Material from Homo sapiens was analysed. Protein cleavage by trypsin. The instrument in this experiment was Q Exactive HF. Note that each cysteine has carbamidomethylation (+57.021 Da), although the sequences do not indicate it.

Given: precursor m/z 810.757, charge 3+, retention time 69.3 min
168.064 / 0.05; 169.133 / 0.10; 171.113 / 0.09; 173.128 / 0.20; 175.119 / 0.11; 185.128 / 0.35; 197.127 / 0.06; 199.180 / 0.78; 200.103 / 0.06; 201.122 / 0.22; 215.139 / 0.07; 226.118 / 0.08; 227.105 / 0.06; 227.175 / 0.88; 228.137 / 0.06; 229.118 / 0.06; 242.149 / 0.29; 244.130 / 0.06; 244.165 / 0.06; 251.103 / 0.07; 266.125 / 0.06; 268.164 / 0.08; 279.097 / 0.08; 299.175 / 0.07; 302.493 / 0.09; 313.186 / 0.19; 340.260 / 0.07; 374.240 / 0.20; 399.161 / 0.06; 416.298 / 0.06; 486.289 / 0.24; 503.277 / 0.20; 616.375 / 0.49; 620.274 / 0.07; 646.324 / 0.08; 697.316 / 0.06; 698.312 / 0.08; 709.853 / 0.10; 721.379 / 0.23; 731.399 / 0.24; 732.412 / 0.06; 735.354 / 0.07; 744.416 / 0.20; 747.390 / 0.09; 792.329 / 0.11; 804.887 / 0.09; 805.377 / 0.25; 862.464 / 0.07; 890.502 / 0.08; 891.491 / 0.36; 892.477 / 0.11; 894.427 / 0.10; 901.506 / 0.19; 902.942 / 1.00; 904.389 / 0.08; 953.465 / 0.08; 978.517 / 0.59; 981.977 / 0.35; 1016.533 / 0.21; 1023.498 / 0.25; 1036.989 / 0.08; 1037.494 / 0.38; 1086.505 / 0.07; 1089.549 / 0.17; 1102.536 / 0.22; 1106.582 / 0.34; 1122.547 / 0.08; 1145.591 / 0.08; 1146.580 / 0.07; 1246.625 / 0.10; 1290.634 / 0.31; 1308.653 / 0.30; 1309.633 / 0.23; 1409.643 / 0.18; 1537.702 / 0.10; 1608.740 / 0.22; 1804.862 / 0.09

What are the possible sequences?
ILLQGTPVAQM(diox)TEDAVDAERLK
Confidence in the match: 90%

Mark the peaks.
902.942 = y16^2, 227.175 = b2, 199.180 = a2, 616.375 = y5, 1037.494 = y19-NH3^2, 981.977 = y18^2, 242.149 = internal LQ, 731.399 = y6, 1608.740 = y14, 1102.536 = y20^2, 1016.533 = y9, 901.506 = y8, 1409.643 = y12, 1246.625 = y11, 1537.702 = y13, 169.133 = internal PV-CO, 894.427 = y16-NH3^2, 804.887 = y14^2, 171.113 = internal VA, 1804.862 = y16, 953.465 = y17^2, 1145.591 = y10, 268.164 = internal PVA, 1036.989 = y19-H2O^2, 340.260 = b3, 197.127 = internal PV, 200.103 = internal AQ, 416.298 = y3

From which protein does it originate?
Complement C3 (C3, P01024), residues 980 to 1001.

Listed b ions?
b2 and b3.

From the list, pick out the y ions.
y3, y5, y6, y8, y9, y10, y11, y12, y13, y14, y16, y17, y18 and y20.

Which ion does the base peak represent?
Ion: y16^2. m/z: 902.942. Corresponds to the last 16 residues (PVAQMTEDAVDAERLK), charge 2+.